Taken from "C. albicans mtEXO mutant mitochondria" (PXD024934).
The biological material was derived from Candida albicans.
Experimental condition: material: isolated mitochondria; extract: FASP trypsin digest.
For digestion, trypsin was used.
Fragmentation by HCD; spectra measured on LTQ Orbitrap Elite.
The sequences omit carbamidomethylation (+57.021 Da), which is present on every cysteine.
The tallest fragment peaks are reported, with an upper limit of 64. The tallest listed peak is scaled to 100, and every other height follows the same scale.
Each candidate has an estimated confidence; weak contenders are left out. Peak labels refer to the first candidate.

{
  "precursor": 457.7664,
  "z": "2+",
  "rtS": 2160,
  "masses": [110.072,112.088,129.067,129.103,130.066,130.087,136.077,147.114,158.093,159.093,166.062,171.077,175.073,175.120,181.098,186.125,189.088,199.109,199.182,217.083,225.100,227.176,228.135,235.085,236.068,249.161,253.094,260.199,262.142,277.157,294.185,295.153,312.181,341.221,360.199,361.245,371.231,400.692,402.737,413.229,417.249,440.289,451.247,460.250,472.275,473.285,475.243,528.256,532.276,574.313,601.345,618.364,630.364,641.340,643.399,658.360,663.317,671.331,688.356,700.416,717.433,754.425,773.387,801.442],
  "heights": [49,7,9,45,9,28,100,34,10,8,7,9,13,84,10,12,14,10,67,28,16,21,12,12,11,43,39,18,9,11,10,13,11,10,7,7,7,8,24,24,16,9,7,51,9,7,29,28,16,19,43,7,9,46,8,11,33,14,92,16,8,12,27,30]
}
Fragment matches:
  175.120 y1 +R
  312.181 y2 +H
  475.243 y3 +Y
  574.313 y4 +V
  688.356 y5 +N
  801.442 y6 +L
  227.176 b2 +IL
  341.221 b3 +N
  440.289 b4 +V
  158.093 y1-NH3
  295.153 y2-NH3
  671.331 y5-NH3
  199.182 a2
  110.072 immonium H
  112.088 immonium R-NH3
  136.077 immonium Y
Call: ILNVYHR
Conf.: 99%
Matched intensity: 40%
Species: Candida albicans
Order taken from the database: none
Probably mixed in: TDVGALANR (2+, m/z 458.75): b2 217.083, y3 360.199, y4 473.285, y6 601.345, y7 700.416